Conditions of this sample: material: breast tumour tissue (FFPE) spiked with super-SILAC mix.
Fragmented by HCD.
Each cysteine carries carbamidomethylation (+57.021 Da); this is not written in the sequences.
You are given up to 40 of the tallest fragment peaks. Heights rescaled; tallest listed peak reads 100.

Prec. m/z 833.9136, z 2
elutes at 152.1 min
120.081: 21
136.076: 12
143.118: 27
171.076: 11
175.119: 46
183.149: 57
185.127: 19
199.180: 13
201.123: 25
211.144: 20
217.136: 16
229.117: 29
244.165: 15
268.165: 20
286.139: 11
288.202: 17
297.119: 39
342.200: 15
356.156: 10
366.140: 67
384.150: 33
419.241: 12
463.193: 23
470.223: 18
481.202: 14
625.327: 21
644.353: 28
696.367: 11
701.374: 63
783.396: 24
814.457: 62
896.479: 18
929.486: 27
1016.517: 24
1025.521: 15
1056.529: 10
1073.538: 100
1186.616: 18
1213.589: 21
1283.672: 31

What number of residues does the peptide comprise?
16 residues.

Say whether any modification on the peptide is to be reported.
Reportable modification: yes; cyclisation to pyroglutamate on the N-terminus.

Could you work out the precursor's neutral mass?
Neutral mass = 2 × (m/z − 1.00728) = 1665.813 Da.

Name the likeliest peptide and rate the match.
(pyro)-QGQSPLGSDLGPQMLR
P(correct): 99%
Close rivals: -

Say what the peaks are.
  175.119 y1
  183.149 internal-PL-CO
  201.123 internal-DL-CO
  211.144 internal-PL
  229.117 internal-DL
  268.165 internal-PLG
  286.139 internal-DLG
  288.202 y2
  297.119 b3
  356.156 a4
  366.140 b4-H2O
  384.150 b4
  419.241 y3
  463.193 b5-H2O
  470.223 internal-PLGSD
  481.202 b5
  644.353 y5
  701.374 y6
  814.457 y7
  929.486 y8
  1016.517 y9
  1073.538 y10
  1186.616 y11
  1283.672 y12

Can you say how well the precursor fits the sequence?
Expected m/z 833.9145; deviation -1.1 ppm.

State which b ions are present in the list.
b3, b4 and b5.

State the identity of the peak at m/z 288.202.
The peak at m/z 288.202 comes from y2, that is, the last 2 residues (LR), charge 1+.

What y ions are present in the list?
y1, y2, y3, y5, y6, y7, y8, y9, y10, y11 and y12.